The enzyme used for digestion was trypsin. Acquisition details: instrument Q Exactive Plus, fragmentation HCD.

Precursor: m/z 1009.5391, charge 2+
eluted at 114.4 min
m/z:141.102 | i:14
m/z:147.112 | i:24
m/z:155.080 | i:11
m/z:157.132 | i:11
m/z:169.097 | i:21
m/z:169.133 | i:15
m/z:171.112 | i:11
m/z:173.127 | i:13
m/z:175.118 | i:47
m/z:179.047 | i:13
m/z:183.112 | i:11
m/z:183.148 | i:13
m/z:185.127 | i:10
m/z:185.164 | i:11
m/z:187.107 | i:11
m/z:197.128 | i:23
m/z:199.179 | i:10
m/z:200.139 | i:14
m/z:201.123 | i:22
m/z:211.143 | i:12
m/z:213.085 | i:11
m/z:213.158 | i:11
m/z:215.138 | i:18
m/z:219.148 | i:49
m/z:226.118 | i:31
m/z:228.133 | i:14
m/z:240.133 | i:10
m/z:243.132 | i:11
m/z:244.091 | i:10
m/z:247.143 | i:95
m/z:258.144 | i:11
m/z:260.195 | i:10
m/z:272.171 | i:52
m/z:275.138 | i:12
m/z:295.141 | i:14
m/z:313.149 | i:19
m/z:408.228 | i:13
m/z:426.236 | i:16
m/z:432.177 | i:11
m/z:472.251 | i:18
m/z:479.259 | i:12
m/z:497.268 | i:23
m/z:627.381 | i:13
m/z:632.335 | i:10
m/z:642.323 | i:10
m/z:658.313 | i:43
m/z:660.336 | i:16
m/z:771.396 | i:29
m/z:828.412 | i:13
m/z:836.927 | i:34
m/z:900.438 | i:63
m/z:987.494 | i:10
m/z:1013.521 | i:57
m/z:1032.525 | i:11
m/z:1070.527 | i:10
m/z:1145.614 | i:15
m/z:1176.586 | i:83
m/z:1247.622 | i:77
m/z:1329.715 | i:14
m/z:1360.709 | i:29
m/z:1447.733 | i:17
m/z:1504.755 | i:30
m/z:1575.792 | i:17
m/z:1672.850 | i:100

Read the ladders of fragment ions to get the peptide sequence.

Neutral mass 2017.064 Da (precursor m/z 1009.5391, 2+).

Reading the y ions from the C-terminus, with water plus a proton (19.018) as the start:
y1 175.118: +156.100 = R
y2 272.171: +97.053 = P
y4 472.251: +200.080 = perhaps A + E (order unknown)
y 658.313: +186.062 = perhaps W, or A + D, or E + G (order unknown)
y 771.396: +113.083 = L/I
y 900.438: +129.042 = E
y 1013.521: +113.083 = L/I
y 1176.586: +163.065 = Y
y 1247.622: +71.036 = A
y 1360.709: +113.087 = L/I
y 1447.733: +87.024 = S
y 1504.755: +57.022 = G
y 1575.792: +71.037 = A
y 1672.850: +97.058 = P
End of the y ladder to MH+: 345.22 = unidentified residues

The steps fix [gap 345.22]PAGSLAYLEL[gap 186.062][gap 200.080]PR, where a mass stands for residues that they leave open. Any L could be I.

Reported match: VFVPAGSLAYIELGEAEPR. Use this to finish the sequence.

345.22: VFV, 345.205 by calculation
186.062: GE, 186.064 by calculation
200.080: AE, 200.080 by calculation
The whole peptide comes to 2017.052 Da, against 2017.064 measured.

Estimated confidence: 90%
Peak annotations: 175.118 = y1, 272.171 = y2, 472.251 = y4, 658.313 = y6, 771.396 = y7, 900.438 = y8, 1013.521 = y9, 1176.586 = y10, 1247.622 = y11, 1360.709 = y12, 1447.733 = y13, 1504.755 = y14, 1575.792 = y15, 1672.850 = y16, 836.927 = y16++, 247.143 = b2, 828.412 = y16-NH3++, 219.148 = a2, 141.102 = internal-PA-CO, 157.132 = internal-LA-CO, 169.097 = internal-PA, 169.133 = internal-VP-CO, 171.112 = internal-LG, 173.127 = internal-SL-CO, 183.112 = internal-SL-H2O, 185.127 = internal-LA, 197.128 = internal-VP, 201.123 = internal-SL, 215.138 = internal-IE-CO, 226.118 = internal-PAG, 240.133 = internal-GSL-H2O, 243.132 = internal-IE, 258.144 = internal-GSL, 313.149 = internal-PAGS, 426.236 = internal-PAGSL, 497.268 = internal-PAGSLA